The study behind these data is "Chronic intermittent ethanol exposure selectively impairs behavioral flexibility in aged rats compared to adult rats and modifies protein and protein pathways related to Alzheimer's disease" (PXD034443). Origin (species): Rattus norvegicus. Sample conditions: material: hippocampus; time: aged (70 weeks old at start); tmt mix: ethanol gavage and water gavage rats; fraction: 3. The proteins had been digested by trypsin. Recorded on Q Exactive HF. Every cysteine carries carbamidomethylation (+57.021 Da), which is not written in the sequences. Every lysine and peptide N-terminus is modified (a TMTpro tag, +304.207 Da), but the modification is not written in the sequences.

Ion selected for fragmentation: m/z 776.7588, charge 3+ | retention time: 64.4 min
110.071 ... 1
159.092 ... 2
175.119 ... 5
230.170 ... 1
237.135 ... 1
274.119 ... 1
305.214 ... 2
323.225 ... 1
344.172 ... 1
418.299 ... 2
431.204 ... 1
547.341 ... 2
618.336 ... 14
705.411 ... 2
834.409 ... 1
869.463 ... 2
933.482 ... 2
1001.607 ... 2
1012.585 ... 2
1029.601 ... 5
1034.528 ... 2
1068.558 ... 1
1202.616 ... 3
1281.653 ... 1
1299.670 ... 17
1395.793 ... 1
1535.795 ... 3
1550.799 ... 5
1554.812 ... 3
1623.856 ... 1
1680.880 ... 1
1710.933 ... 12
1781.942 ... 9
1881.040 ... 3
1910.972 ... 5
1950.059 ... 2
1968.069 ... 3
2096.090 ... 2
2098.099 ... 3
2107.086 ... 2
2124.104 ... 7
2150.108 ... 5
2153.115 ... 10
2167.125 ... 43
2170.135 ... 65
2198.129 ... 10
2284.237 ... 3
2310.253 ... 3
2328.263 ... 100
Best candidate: LETGAPRPPATVTN[+0.9840]AVSWR
How sure: 99%
Next best: -
Error: -0.5 ppm
Bonds covered: 13 of 18
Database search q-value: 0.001
From protein: AP-1 complex subunit mu-1 (Ap1m1, Q32Q06)
Protein positions: 142-160
Protein's organism: Rattus norvegicus
Precursor neutral mass: 2327.255 Da
Order taken from the database: A5-R7, P9-A10, T13-N14, A15-V16
Annotation:
y1: 175.119
y5: 618.336
y7: 834.409
y8: 933.482
y9: 1034.528
y11: 1202.616
y12: 1299.670
y15: 1623.856
y16: 1680.880
y18: 1910.972
b1: 418.299
b2: 547.341
b4: 705.411
b7: 1029.601
b11: 1395.793
b14: 1710.933
b16: 1881.040
b17: 1968.069
y2-NH3: 344.172
y3-NH3: 431.204
y12-H2O: 1281.653
y14-NH3: 1535.795
b17-H2O: 1950.059
a7: 1001.607
parent: 2328.263
immonium W: 159.092
cleaved tag: 305.214